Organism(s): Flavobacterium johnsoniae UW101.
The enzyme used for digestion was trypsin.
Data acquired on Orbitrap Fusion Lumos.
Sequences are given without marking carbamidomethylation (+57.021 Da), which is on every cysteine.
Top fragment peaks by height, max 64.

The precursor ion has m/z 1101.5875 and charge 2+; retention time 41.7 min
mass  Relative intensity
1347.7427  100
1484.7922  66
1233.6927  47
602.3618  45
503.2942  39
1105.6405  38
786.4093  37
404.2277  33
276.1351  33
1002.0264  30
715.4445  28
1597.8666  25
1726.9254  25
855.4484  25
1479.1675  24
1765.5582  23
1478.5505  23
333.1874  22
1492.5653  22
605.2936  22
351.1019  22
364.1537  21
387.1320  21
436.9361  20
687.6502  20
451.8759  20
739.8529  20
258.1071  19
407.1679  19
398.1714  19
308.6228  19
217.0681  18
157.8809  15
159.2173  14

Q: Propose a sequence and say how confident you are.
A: SIFQELHNQNYLIVVATGR [very high, 99%]

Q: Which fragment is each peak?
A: 258.11 int QE, 276.14 int FQ, 333.19 y3, 404.23 y4, 503.29 y5, 602.36 y6, 605.29 b5, 715.44 y7, 855.45 b7, 1105.64 y10, 1233.69 y11, 1347.74 y12, 1484.79 y13, 1597.87 y14, 1726.93 y15